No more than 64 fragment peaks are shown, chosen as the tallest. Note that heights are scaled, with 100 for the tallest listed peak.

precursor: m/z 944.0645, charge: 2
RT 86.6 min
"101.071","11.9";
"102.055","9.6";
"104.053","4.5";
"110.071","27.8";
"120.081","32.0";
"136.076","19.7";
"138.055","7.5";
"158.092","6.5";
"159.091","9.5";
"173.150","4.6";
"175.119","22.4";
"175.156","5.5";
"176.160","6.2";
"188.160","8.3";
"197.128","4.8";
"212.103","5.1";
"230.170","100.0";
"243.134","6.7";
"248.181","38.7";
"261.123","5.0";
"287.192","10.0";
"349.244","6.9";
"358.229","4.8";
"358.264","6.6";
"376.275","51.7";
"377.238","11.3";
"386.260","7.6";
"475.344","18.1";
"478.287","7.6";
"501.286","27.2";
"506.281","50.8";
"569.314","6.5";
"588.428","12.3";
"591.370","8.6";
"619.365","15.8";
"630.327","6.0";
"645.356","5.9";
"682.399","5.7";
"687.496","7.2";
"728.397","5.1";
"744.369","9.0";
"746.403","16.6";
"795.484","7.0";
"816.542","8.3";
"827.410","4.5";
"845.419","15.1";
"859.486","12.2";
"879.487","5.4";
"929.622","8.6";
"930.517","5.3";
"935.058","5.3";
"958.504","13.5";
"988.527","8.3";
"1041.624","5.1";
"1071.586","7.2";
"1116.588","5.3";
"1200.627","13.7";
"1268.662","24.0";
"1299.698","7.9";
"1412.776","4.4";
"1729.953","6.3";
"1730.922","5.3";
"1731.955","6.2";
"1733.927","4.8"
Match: [TMT6plex]-GVDENTIIEVLVK[TMT6plex], 0.99
Mods: a TMT 6/10/11-plex tag on the N-terminus and a TMT 6/10/11-plex tag on K13
Calculated monoisotopic mass: 1886.1130 Da
Precursor mass error: +0.8 ppm
Matched intensity: 43%
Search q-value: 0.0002
Organism: Oreochromis niloticus
Order not shown by the fragments: none
Peak identities: 102.055 [imm. E]; 230.170 [cleaved tag]; 287.192 [b_1]; 358.264 [a_2]; 376.275 [y_1]; 386.260 [b_2]; 475.344 [y_2]; 501.286 [b_3]; 588.428 [y_3]; 630.327 [b_4]; 687.496 [y_4]; 744.369 [b_5]; 816.542 [y_5]; 827.410 [b_6-H2O]; 845.419 [b_6]; 929.622 [y_6]; 935.058 [prec-H2O++]; 958.504 [b_7]; 1071.586 [b_8]; 1200.627 [b_9]; 1299.698 [b_10]; 1412.776 [b_11]

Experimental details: The sample was taken from Oreochromis niloticus niloticus. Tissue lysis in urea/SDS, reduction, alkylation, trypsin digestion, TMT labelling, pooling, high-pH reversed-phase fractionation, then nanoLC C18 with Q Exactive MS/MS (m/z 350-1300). Sample details: fraction: 10. Cleaved with trypsin. Measured on Q Exactive (HCD).